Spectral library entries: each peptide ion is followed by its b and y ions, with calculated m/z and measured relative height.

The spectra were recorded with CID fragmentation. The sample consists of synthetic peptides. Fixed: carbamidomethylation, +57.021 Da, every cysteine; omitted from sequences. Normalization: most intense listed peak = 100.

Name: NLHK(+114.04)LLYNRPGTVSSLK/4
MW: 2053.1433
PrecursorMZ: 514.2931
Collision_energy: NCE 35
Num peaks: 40
183.100 2 b(3)(2+)
228.134 3 b(2)
304.169 3 b(4)(2+)
347.229 14 y(3)
360.711 20 b(5)(2+)
365.193 4 b(3)
394.729 5 y(8)(2+)
407.891 10 y(11)(3+)
417.253 30 b(6)(2+)
422.907 3 b(9)(3+)
434.261 4 y(4)
445.586 11 y(12)(3+)
455.258 1 b(10)(3+)
472.780 3 y(9)(2+)
474.265 2 b(11)(3+)
483.280 2 y(13)(3+)
498.785 10 b(7)(2+)
507.948 2 b(12)(3+)
529.801 21 y(10)(2+)
533.329 1 y(5)
540.970 1 b(13)(3+)
555.806 2 b(8)(2+)
563.993 10 y(14)(3+)
569.981 2 b(14)(3+)
598.992 3 b(15)(3+)
607.331 5 b(4)
609.679 72 y(15)(3+)
611.333 100 y(11)(2+)
634.377 4 y(6)
636.687 2 b(16)(3+)
647.374 38 y(16)(3+)
667.875 48 y(12)(2+)
691.398 1 y(7)
710.894 9 b(11)(2+)
720.415 4 b(5)
724.417 4 y(13)(2+)
761.418 1 b(12)(2+)
788.451 2 y(8)
833.499 1 b(6)
845.486 1 y(14)(2+)

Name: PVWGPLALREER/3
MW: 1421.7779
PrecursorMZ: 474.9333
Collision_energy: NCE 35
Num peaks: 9
197.128 5 b(2)
304.162 3 y(2)
383.208 2 b(3)
440.229 1 b(4)
492.285 3 y(8)(2+)
520.796 12 y(9)(2+)
560.319 3 b(10)(2+)
613.836 100 y(10)(2+)
663.370 5 y(11)(2+)

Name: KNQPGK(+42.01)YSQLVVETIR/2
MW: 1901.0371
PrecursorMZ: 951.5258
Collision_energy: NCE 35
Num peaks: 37
288.203 2 y(2)
371.204 19 b(3)
389.251 25 y(3)
473.243 1 b(8)(2+)
479.290 2 y(8)(2+)
518.293 29 y(4)
525.278 4 b(5)
537.272 4 b(9)(2+)
593.814 2 b(10)(2+)
604.338 1 y(10)(2+)
617.362 52 y(5)
643.349 2 b(11)(2+)
689.390 7 y(11)(2+)
692.883 6 b(12)(2+)
695.383 13 b(6)
716.430 35 y(6)
717.901 9 y(12)(2+)
757.404 9 b(13)(2+)
766.428 100 y(13)(2+)
807.928 3 b(14)(2+)
829.514 19 y(7)
830.457 39 y(14)(2+)
858.447 14 b(7)
864.470 2 b(15)(2+)
945.479 4 b(8)
957.573 4 y(8)
1044.605 55 y(9)
1073.537 4 b(9)
1186.621 11 b(10)
1207.668 46 y(10)
1285.690 14 b(11)
1377.774 4 y(11)
1384.758 6 b(12)
1434.795 8 y(12)
1513.801 5 b(13)
1531.848 52 y(13)
1659.906 4 y(14)

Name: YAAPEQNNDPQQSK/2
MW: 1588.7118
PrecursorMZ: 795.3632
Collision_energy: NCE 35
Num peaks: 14
306.145 1 b(3)
587.315 27 y(5)
642.794 100 y(11)(2+)
660.299 2 b(6)
702.342 3 y(6)
816.385 3 y(7)
930.428 5 y(8)
1003.412 13 b(9)
1058.486 3 y(9)
1187.529 1 y(10)
1228.523 1 b(11)
1284.582 7 y(11)
1356.582 3 b(12)
1443.614 1 b(13)

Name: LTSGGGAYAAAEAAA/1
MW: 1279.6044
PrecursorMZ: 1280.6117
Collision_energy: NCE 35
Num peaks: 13
574.283 2 y(7)
707.336 4 b(8)
737.346 4 y(8)
778.373 8 b(9)
808.384 1 y(9)
849.410 14 b(10)
920.447 12 b(11)
922.427 2 y(11)
979.448 3 y(12)
1049.490 34 b(12)
1066.480 5 y(13)
1120.527 63 b(13)
1191.564 100 b(14)

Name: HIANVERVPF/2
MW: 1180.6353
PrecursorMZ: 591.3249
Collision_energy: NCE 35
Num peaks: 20
251.150 31 b(2)
263.139 25 y(2)
322.187 2 b(3)
362.207 2 y(3)
410.725 10 b(7)(2+)
436.230 2 b(4)
460.259 20 b(8)(2+)
508.785 22 b(9)(2+)
518.309 10 y(4)
522.795 2 y(9)(2+)
535.299 9 b(5)
647.351 14 y(5)
664.341 4 b(6)
746.420 7 y(6)
820.442 4 b(7)
860.462 17 y(7)
919.511 40 b(8)
931.500 100 y(8)
1016.564 4 b(9)
1044.584 11 y(9)

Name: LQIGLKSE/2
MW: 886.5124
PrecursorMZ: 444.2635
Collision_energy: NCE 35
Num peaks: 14
235.092 4 y(2)
242.150 65 b(2)
355.234 17 b(3)
363.187 7 y(3)
370.737 3 b(7)(2+)
387.721 3 y(7)(2+)
412.255 5 b(4)
476.271 3 y(4)
525.340 4 b(5)
533.293 47 y(5)
646.377 100 y(6)
653.434 3 b(6)
740.466 2 b(7)
774.436 2 y(7)